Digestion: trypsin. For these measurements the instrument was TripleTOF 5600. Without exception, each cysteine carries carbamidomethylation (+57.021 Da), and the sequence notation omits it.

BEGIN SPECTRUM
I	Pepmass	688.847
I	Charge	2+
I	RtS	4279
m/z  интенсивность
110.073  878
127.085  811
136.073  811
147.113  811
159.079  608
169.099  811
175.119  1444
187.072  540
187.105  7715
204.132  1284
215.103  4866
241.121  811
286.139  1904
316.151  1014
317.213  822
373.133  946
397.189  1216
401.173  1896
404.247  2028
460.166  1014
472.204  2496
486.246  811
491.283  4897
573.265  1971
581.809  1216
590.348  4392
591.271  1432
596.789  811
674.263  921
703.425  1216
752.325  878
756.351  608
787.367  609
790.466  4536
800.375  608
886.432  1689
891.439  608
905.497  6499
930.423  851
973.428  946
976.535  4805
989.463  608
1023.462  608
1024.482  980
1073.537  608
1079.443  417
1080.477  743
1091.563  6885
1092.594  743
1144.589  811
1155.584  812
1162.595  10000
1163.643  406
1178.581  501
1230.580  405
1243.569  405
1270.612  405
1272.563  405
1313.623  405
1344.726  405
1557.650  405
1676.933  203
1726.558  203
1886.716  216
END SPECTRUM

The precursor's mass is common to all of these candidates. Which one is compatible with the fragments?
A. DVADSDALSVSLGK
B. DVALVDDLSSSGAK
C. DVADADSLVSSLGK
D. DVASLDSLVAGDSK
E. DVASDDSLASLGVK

C.

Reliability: 99%
What each peak is:
147.11 y1
187.07 internal-AD
187.11 a2
204.13 y2
215.10 b2
286.14 b3
316.15 internal-DSL
317.21 y3
373.13 internal-ADAD
401.17 b4
404.25 y4
472.20 b5
491.28 y5
581.81 y12++
590.35 y6
674.26 b7
703.43 y7
790.47 y8
886.43 b9
905.50 y9
973.43 b10
976.54 y10
1073.54 y11-H2O
1091.56 y11
1144.59 y12-H2O
1162.60 y12
1230.58 b13